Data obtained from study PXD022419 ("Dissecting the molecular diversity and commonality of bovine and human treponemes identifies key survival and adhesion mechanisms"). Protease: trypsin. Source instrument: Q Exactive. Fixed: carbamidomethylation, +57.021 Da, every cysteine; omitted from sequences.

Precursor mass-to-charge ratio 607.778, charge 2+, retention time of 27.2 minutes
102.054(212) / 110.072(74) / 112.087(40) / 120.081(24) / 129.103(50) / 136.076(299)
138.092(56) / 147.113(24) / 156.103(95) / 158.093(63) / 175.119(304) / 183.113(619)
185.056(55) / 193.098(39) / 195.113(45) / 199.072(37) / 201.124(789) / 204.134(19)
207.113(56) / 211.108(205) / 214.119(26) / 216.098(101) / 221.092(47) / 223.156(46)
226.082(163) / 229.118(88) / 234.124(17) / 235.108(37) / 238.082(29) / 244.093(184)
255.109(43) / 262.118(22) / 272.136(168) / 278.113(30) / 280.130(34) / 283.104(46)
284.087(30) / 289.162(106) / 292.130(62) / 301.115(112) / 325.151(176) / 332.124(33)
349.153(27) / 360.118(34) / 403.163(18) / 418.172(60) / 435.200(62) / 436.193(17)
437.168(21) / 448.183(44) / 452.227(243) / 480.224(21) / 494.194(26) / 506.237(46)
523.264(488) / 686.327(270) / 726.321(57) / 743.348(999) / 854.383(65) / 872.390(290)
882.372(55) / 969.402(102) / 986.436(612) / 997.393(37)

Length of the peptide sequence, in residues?
Its length is 10 residues.

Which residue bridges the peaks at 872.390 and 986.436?
The residue matching the gap of 114.046 is asparagine (N), residue mass 114.043.

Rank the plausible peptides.
EVNEGYAYNR, confident, 99%

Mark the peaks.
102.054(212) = a(1) / 110.072(74) = ? / 112.087(40) = R-NH3 immonium / 120.081(24) = ? / 129.103(50) = ? / 136.076(299) = Y immonium
138.092(56) = ? / 147.113(24) = ? / 156.103(95) = ? / 158.093(63) = y(1)-NH3 / 175.119(304) = y(1) / 183.113(619) = ?
185.056(55) = ? / 193.098(39) = internal GY-CO / 195.113(45) = ? / 199.072(37) = ? / 201.124(789) = a(2) / 204.134(19) = ?
207.113(56) = internal YA-CO / 211.108(205) = b(2)-H2O / 214.119(26) = internal VN / 216.098(101) = internal NE-CO / 221.092(47) = internal GY / 223.156(46) = ?
226.082(163) = internal NE-H2O / 229.118(88) = b(2) / 234.124(17) = ? / 235.108(37) = internal YA / 238.082(29) = ? / 244.093(184) = internal NE
255.109(43) = ? / 262.118(22) = ? / 272.136(168) = y(2)-NH3 / 278.113(30) = internal YN / 280.130(34) = ? / 283.104(46) = internal NEG-H2O
284.087(30) = ? / 289.162(106) = y(2) / 292.130(62) = internal GYA / 301.115(112) = internal NEG / 325.151(176) = b(3)-H2O / 332.124(33) = ?
349.153(27) = internal AYN / 360.118(34) = ? / 403.163(18) = ? / 418.172(60) = ? / 435.200(62) = y(3)-NH3 / 436.193(17) = ?
437.168(21) = ? / 448.183(44) = ? / 452.227(243) = y(3) / 480.224(21) = ? / 494.194(26) = ? / 506.237(46) = y(4)-NH3
523.264(488) = y(4) / 686.327(270) = y(5) / 726.321(57) = y(6)-NH3 / 743.348(999) = y(6) / 854.383(65) = y(7)-H2O / 872.390(290) = y(7)
882.372(55) = ? / 969.402(102) = y(8)-NH3 / 986.436(612) = y(8) / 997.393(37) = ?

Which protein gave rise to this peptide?
M18 family aminopeptidase (apeB, A0A0B7GVI8, Treponema phagedenis), residues 160 to 169.

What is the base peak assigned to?
The identity of the m/z 743.348 peak is y(6): the last 6 residues (GYAYNR), charge 1+.

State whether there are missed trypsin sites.
No.